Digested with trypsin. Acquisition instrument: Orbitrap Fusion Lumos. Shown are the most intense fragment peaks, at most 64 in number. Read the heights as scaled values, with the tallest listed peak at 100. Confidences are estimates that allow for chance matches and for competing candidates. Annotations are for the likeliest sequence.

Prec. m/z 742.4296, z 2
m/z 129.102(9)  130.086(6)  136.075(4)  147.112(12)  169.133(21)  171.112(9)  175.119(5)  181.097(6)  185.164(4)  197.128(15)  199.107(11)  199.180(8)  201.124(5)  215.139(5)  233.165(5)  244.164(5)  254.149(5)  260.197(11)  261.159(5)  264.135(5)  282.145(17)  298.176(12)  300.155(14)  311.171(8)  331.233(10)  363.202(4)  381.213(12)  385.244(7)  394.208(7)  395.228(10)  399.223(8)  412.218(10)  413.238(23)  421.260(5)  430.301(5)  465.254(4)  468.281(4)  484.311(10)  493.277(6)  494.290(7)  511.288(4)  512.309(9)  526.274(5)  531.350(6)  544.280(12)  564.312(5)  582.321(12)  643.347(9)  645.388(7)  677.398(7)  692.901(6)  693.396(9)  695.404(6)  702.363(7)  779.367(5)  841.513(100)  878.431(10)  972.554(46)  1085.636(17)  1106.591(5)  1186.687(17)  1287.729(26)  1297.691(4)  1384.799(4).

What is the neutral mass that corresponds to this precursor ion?
First m/z − 1.00728, then × 2: 1482.845 Da.

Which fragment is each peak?
| m/z | ion |
|---|---|
| 147.112 | y1 +K |
| 260.197 | y2 +L |
| 331.233 | y3 +A |
| 430.301 | y4 +V |
| 531.350 | y5 +T |
| 645.388 | y6 +N |
| 841.513 | y8 +PV |
| 421.260 | y8++ |
| 972.554 | y9 +M |
| 1085.636 | y10 +L |
| 1186.687 | y11 +T |
| 1287.729 | y12 +T |
| 692.901 | y13++ +P |
| 197.128 | b2 +VP |
| 298.176 | b3 +T |
| 399.223 | b4 +T |
| 512.309 | b5 +L |
| 643.347 | b6 +M |
| 129.102 | y1-H2O |
| 130.086 | y1-NH3 |
| 381.213 | b4-H2O |
| 169.133 | a2 |
| 484.311 | a5 |
| 171.112 | int(VA) |
| 181.097 | int(PT-H2O) |
| 199.107 | int(PT) |
| 201.124 | int(TV) |
| 215.139 | int(TL) |
| 282.145 | int(PTT-H2O) |
| 300.155 | int(PTT) |
| 311.171 | int(PVN) |
| 385.244 | int(TVAL) |
| 412.218 | int(PVNT) |
| 413.238 | int(PTTL) |
| 511.288 | int(PVNTV) |
| 544.280 | int(PTTLM) |
| 582.321 | int(PVNTVA) |
| 693.396 | y13++ 13C |

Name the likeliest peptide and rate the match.
VPTTLMPVNTVALK
How sure: secure, 99%
Close rivals: nothing close

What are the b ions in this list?
b2, b3, b4, b5 and b6.